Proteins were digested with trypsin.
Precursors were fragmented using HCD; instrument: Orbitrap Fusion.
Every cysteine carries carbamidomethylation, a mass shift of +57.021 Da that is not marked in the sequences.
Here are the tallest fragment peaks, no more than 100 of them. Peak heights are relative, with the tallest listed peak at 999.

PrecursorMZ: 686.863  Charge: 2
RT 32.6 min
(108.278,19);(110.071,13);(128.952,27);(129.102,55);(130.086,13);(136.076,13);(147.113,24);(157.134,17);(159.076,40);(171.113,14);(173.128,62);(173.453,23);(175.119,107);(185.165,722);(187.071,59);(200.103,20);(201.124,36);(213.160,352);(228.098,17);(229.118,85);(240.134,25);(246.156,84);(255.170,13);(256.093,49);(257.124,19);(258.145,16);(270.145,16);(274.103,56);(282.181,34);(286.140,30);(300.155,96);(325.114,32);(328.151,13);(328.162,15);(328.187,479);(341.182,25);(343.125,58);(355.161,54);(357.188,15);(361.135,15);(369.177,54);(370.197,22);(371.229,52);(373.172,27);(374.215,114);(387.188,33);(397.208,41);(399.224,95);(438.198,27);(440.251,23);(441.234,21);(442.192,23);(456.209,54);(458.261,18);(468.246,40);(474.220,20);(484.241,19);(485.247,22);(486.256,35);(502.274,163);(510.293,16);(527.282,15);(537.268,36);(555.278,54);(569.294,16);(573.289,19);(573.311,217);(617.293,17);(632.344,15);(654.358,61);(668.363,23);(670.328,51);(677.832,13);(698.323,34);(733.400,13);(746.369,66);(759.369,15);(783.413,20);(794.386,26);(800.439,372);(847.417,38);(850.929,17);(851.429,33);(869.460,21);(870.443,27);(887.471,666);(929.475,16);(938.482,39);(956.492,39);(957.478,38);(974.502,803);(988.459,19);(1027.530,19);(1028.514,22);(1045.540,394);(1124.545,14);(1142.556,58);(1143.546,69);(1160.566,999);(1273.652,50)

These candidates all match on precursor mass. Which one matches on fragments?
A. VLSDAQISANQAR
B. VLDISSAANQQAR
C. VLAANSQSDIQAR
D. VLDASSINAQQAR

Best fit: D
Totals of matched b and y ions: 9 for A, 9 for B, 6 for C and 16 for D.

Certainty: firm
Peaks accounted for: 159.076 (int. AS) | 173.128 (int. SI-28) | 175.119 (y1) | 185.165 (a2) | 187.071 (int. DA) | 200.103 (int. AQ) | 201.124 (int. SI) | 213.160 (b2) | 229.118 (int. LD) | 246.156 (y2) | 256.093 (int. DAS-18) | 257.124 (int. QQ) | 274.103 (int. DAS) | 300.155 (int. LDA) | 328.162 (int. AQQ) | 328.187 (b3) | 357.188 (y3-17) | 361.135 (int. DASS) | 371.229 (a4) | 374.215 (y3) | 387.188 (int. LDAS) | 399.224 (b4) | 458.261 (a5) | 468.246 (b5-18) | 485.247 (y4-17) | 486.256 (b5) | 502.274 (y4) | 555.278 (b6-18) | 573.289 (b6) | 573.311 (y5) | 668.363 (b7-18) | 670.328 (y6-17) | 783.413 (y7-17) | 800.439 (y7) | 869.460 (y8-18) | 870.443 (y8-17) | 887.471 (y8) | 956.492 (y9-18) | 957.478 (y9-17) | 974.502 (y9) | 1027.530 (y10-18) | 1028.514 (y10-17) | 1045.540 (y10) | 1142.556 (y11-18) | 1143.546 (y11-17) | 1160.566 (y11) | 1273.652 (y12)